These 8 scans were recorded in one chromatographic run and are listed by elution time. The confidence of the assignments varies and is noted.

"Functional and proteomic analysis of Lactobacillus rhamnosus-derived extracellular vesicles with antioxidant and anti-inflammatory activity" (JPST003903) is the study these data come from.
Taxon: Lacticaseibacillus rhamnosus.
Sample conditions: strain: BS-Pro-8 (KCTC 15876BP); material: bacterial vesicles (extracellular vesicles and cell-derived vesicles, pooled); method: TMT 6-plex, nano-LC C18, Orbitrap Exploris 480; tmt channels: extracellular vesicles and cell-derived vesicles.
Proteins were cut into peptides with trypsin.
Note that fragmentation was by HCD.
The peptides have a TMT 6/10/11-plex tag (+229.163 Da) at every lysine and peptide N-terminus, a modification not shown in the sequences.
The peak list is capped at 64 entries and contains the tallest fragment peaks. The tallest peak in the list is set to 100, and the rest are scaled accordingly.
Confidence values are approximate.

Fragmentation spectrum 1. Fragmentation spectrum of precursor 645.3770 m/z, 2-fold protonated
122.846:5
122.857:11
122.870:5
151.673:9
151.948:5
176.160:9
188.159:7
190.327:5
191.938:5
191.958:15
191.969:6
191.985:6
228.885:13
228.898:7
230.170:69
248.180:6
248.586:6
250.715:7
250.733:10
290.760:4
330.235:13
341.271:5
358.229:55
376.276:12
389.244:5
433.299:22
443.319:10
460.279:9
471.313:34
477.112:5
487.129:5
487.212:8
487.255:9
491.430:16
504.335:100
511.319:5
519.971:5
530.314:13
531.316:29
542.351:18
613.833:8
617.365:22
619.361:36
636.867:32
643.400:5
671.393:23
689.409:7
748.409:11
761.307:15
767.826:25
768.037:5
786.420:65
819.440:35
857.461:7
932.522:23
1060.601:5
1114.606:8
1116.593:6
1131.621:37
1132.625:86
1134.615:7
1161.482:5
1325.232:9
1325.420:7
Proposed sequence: QAIEDQK (40%); alternatively QIAEDQK (25%)
These differ by one swap of neighbours.
Precursor neutral mass: 1288.739 Da
Identified fragments (first sequence):
- intact tag, 230.170
- a1, 330.235
- b1, 358.229
- y1, 376.276
- y2, 504.335
- b3, 542.351
- y3, 619.361
- parent-NH3^2, 636.867
- a4, 643.400
- b4, 671.393
- y4, 748.409
- b5, 786.420
- y6, 932.522

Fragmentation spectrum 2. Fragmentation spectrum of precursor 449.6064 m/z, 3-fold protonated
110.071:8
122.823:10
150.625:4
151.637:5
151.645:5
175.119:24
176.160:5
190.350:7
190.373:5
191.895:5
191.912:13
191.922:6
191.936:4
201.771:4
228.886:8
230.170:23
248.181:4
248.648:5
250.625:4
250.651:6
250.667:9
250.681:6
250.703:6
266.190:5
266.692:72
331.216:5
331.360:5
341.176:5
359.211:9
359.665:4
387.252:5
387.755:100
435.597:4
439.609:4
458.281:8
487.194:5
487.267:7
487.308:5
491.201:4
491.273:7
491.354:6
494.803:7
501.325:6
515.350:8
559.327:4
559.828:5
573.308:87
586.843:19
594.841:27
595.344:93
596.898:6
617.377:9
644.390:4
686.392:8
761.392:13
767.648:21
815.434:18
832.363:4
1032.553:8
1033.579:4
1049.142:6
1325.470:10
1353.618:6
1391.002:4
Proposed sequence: EVDLEKR (90%)
Elemental formula: C53[13C]8H105N13[15N]2O18
Share of listed intensity explained: 46%
Cleavages seen: 6 of 6
Source protein: Phosphate-specific transport system accessory protein PhoU (phoU, A0A2A5L6U2)
Precursor neutral mass: 1345.797 Da
Identified fragments:
- y1, 175.119
- intact tag, 230.170
- y2^2, 266.692
- y3^2, 331.216
- b1, 359.211
- y4^2, 387.755
- b2, 458.281
- internal EK, 487.308
- y6^2, 494.803
- y2-NH3, 515.350
- b3, 573.308
- y3-NH3, 644.390
- b4, 686.392
- b5, 815.434

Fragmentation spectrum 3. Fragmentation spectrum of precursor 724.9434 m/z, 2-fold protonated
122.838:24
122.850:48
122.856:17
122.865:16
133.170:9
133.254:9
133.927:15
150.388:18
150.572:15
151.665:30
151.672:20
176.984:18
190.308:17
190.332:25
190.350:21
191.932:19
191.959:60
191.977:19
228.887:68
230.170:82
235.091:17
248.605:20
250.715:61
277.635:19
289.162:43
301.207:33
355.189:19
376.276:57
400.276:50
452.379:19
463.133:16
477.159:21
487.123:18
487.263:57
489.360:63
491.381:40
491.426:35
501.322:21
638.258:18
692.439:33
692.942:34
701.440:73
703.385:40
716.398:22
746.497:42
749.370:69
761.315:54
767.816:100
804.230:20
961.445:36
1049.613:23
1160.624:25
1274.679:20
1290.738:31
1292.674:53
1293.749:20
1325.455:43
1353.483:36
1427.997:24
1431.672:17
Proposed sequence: AVTSDGTVLK (80%)
Precursor neutral mass: 1447.872 Da
Identified fragments:
- intact tag, 230.170
- b1, 301.207
- y1, 376.276
- b2, 400.276
- y2, 489.360
- b3, 501.322
- b5, 703.385
- y5, 746.497
- y8, 1049.613

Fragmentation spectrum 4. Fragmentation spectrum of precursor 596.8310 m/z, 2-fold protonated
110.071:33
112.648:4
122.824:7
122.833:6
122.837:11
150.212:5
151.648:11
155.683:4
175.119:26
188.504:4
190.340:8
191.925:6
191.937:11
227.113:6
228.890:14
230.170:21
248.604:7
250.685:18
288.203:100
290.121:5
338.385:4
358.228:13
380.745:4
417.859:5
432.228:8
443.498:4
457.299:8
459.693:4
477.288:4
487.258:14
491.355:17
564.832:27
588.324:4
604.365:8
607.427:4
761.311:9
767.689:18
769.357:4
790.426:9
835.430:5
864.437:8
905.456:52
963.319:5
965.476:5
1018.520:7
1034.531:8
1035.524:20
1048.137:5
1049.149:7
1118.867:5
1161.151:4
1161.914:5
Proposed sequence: QVFGEDIR (70%)
Precursor neutral mass: 1191.647 Da
Identified fragments:
- y1, 175.119
- intact tag, 230.170
- y2, 288.203
- b1, 358.228
- b2, 457.299
- b3, 604.365
- b5, 790.426
- y7, 835.430
- b6, 905.456

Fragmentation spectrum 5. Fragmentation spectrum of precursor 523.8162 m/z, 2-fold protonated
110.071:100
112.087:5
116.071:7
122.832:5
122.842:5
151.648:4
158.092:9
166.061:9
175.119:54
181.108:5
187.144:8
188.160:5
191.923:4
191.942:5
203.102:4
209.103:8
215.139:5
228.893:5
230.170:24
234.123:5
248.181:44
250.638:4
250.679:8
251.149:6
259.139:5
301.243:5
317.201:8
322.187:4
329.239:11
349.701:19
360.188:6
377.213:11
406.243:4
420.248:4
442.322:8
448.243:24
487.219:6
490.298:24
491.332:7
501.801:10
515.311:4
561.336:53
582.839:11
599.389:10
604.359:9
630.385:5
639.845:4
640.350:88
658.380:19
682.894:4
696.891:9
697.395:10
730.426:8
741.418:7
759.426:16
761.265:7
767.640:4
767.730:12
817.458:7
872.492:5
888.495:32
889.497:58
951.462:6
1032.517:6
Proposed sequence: SMPITIR (70%)
Precursor neutral mass: 1045.618 Da
Identified fragments:
- Imm-R-NH3, 112.087
- y1-NH3, 158.092
- y1, 175.119
- intact tag, 230.170
- b1, 317.201
- a2, 420.248
- b2, 448.243
- y5, 599.389
- a4, 630.385
- b4, 658.380
- y6, 730.426
- b5-H2O, 741.418
- b5, 759.426

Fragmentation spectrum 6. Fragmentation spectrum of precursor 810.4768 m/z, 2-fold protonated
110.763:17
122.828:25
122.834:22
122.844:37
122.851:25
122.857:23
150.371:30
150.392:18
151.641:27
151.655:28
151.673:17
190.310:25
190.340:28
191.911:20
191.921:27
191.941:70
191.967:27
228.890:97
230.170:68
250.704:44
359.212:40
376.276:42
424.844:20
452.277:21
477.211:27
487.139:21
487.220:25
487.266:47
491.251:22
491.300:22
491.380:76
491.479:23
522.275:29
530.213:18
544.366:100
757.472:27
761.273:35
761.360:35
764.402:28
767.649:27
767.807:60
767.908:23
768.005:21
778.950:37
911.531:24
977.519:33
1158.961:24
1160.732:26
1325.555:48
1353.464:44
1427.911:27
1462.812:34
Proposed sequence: EYIEVNVPAK (90%)
Elemental formula: C69[13C]8H124N14[15N]2O21
Share of listed intensity explained: 21%
Cleavages seen: 7 of 9
Precursor neutral mass: 1618.939 Da
Identified fragments:
- intact tag, 230.170
- b1, 359.212
- y1, 376.276
- b2, 522.275
- y3, 544.366
- y5, 757.472
- b4, 764.402
- b6, 977.519

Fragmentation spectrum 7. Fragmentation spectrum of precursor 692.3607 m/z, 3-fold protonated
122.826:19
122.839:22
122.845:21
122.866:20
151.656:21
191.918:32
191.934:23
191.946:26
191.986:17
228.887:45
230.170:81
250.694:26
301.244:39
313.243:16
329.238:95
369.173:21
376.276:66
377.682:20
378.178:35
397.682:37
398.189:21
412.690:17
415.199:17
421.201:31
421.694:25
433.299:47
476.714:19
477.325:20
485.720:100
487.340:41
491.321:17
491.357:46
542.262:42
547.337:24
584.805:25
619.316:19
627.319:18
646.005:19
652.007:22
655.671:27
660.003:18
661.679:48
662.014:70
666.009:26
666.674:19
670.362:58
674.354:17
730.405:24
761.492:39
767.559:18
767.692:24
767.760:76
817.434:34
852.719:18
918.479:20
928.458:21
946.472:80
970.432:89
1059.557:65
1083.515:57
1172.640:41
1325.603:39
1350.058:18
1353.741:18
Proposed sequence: unknown
Precursor neutral mass: 2074.060 Da

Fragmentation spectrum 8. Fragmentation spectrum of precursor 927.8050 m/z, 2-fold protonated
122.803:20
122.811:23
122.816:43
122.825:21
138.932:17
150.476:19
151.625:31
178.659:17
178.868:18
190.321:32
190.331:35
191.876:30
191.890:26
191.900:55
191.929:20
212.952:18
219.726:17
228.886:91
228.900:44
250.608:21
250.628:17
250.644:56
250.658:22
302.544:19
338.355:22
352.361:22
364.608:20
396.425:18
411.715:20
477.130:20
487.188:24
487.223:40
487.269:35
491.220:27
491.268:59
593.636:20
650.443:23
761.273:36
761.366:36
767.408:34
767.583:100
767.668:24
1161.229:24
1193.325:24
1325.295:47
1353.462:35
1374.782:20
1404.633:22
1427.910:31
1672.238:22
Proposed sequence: unknown
Precursor neutral mass: 1853.595 Da